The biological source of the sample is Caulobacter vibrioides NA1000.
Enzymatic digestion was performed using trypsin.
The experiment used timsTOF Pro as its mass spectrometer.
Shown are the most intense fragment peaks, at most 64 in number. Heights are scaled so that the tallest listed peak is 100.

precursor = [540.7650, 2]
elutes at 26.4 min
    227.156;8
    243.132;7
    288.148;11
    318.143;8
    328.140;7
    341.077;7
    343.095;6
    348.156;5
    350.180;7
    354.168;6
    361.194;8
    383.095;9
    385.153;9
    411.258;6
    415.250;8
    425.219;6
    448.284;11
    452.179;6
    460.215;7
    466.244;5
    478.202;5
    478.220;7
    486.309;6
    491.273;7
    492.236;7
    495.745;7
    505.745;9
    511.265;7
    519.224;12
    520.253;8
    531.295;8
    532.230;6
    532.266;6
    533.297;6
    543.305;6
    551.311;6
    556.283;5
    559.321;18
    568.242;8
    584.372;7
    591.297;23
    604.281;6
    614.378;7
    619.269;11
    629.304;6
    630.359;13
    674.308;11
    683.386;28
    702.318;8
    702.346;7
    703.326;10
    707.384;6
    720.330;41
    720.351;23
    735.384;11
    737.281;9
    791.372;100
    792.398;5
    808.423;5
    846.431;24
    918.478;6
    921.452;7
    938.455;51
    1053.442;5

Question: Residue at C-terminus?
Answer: K = lysine.

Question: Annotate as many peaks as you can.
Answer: 361.194 -> b4, 460.215 -> y4-H2O, 478.220 -> y4, 532.266 -> precursor-NH3++, 591.297 -> y5, 702.318 -> y6-H2O, 703.326 -> y6-NH3, 720.351 -> y6, 791.372 -> y7, 938.455 -> y8

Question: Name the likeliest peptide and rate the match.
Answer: AAFAEIESDK - very strong, 99%

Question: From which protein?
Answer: Homoserine O-acetyltransferase (metXA, B8GZZ0), residues 343 to 352.